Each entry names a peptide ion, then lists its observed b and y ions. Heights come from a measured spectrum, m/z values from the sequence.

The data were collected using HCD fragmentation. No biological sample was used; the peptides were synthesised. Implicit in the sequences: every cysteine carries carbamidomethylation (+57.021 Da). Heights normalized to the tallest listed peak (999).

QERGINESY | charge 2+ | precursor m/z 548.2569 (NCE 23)
'457.720','999' b(8)^2+;'269.113','818' y(2);'182.081','741' y(1);'827.401','695' b(7);'414.204','539' b(7)^2+;'414.210','539' b(3);'914.433','454' b(8);'584.315','227' b(5);'698.358','210' b(6);'512.199','87' y(4);
'398.156','76' y(3);'838.405','68' y(7);'349.683','52' b(6)^2+;'258.108','41' b(2);'967.448','18' y(8);'471.231','9' b(4)

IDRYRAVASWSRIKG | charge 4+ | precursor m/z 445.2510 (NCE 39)
'560.352','999' y(5);'487.928','902' b(12)^3+;'516.783','897' b(9)^2+;'437.748','822' b(7)^2+;'473.267','801' b(8)^2+;'388.214','661' b(6)^2+;'352.696','656' b(5)^2+;'517.295','442' y(13)^3+;'229.118','373' b(2);'653.339','360' b(11)^2+;
'204.134','267' y(2);'385.219','236' b(3);'833.463','206' y(7);'746.431','200' y(6);'417.235','196' y(7)^2+;'609.823','143' b(10)^2+;'904.500','138' y(8);'525.623','132' b(13)^3+;'775.421','109' b(6);'775.439','109' y(13)^2+;
'568.322','108' b(14)^3+;'406.884','82' b(10)^3+;'292.168','74' b(7)^3+

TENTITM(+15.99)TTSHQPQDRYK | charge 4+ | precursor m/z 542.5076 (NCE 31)
'804.875','999' y(13)^2+;'680.834','801' y(11)^2+;'806.416','793' y(6);'231.098','698' b(2);'754.352','448' y(12)^2+;'630.310','406' y(10)^2+;'861.417','294' y(14)^2+;'536.919','274' y(13)^3+;'579.786','194' y(9)^2+;'446.188','170' b(4);
'403.711','142' y(6)^2+;'345.140','124' b(3);'536.270','119' y(8)^2+;'466.277','119' y(3);'934.474','104' y(7);'147.113','103' y(1);'581.304','101' y(4);'503.237','81' y(12)^3+;'646.311','78' y(16)^3+;'574.614','68' y(14)^3+;
'709.363','65' y(5);'660.320','35' b(6);'420.542','29' y(10)^3+;'559.272','28' b(5);'608.297','26' y(15)^3+;'454.225','26' y(11)^3+;'1071.533','24' y(8)

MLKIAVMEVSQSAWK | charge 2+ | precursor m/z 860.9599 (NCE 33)
'1235.609','999' y(11);'1065.503','661' y(9);'486.311','539' b(4);'1164.572','432' y(10);'1348.693','401' y(12);'706.352','392' y(6);'934.463','306' y(8);'491.261','248' y(4);'557.348','242' b(5);'333.192','216' y(2);
'805.420','214' y(7);'738.898','188' y(13)^2+;'245.132','188' b(2);'373.227','184' b(3);'147.113','149' y(1);'656.416','144' b(6);'404.229','87' y(3);'619.320','85' y(5);'1476.788','79' y(13);'1015.568','48' b(9)

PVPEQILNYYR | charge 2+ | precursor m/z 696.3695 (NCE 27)
'598.309','999' y(9)^2+;'1195.611','347' y(9);'197.128','137' b(2);'969.515','92' y(7);'728.373','82' y(5);'841.457','58' y(6);'615.289','57' y(4);'647.843','38' y(10)^2+;'1098.558','33' y(8);'501.246','18' y(3);
'338.182','15' y(2);'175.119','11' y(1);'485.261','8' y(7)^2+;'664.366','7' b(6);'423.224','7' b(4);'551.282','5' b(5);'549.783','4' y(8)^2+;'1294.679','3' y(10);'294.181','3' b(3);'777.451','2' b(7);
'1054.557','1' b(9);'891.493','1' b(8)

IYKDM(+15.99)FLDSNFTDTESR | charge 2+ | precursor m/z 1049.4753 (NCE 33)
'1056.459','999' y(9);'1171.486','932' y(10);'492.241','734' y(4);'1431.639','523' y(12);'1284.570','501' y(11);'911.402','467' y(15)^2+;'262.151','428' y(2);'708.316','385' y(6);'855.384','295' y(7);'520.277','274' b(4);
'814.380','224' b(6);'969.427','192' y(8);'607.268','124' y(5);'277.155','117' b(2);'667.312','104' b(5);'175.119','84' y(1)

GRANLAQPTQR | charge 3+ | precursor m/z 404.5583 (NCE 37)
'501.278','999' y(4);'512.294','619' b(5);'399.210','574' b(4);'583.331','327' b(6);'404.225','283' y(3);'175.119','275' y(1);'629.337','92' y(5);'303.178','88' y(2);'214.130','45' b(2);'285.167','32' b(3);
'711.390','30' b(7);'256.651','26' b(5)^2+;'700.374','19' y(6);'292.169','3' b(6)^2+

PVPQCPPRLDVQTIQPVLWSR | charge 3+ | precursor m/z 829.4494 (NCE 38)
'757.436','999' y(6);'1145.610','795' y(19)^2+;'953.039','621' y(16)^2+;'197.128','476' b(2);'1033.054','446' y(17)^2+;'175.119','428' y(1);'885.494','427' y(7);'448.230','195' y(3);'561.314','177' y(4);'1097.083','172' y(18)^2+;
'1099.626','160' y(9);'1326.753','148' y(11);'660.383','144' y(5);'998.578','140' y(8);'262.151','78' y(2);'904.513','67' y(15)^2+;'1227.684','62' y(10);'379.221','58' y(6)^2+;'294.181','54' b(3)

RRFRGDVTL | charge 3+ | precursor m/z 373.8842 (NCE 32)
'394.717','999' b(6)^2+;'308.693','610' b(4)^2+;'132.102','437' y(1);'337.204','214' b(5)^2+;'444.252','183' b(7)^2+;'233.150','167' y(2);'157.108','53' b(2)^2+;'460.278','50' b(3);'494.775','44' b(8)^2+;'447.245','26' y(4);
'807.436','19' y(7)

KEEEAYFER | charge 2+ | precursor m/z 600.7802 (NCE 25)
'1072.458','999' y(8);'943.416','798' y(7);'685.330','268' y(5);'814.373','247' y(6);'614.293','218' y(4);'175.119','182' y(1);'451.230','112' y(3);'1026.442','112' b(8);'258.145','105' b(2);'387.187','87' b(3);
'516.230','72' b(4);'587.267','69' b(5);'750.330','53' b(6);'304.162','37' y(2);'897.399','31' b(7)

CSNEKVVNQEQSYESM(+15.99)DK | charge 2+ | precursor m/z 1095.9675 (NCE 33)
'718.319','999' b(6);'491.155','836' b(4);'817.387','755' b(7);'496.207','607' y(4);'1374.548','507' y(11);'619.250','461' b(5);'875.345','407' y(7);'1473.616','367' y(12);'625.250','360' y(5);'362.113','352' b(3);
'1132.446','241' y(9);'248.070','226' b(2);'931.430','201' b(8);'262.140','143' y(2);'1003.404','130' y(8);'788.313','120' y(6);'1260.505','106' y(10);'409.175','104' y(3);'147.113','89' y(1);'1188.531','87' b(10)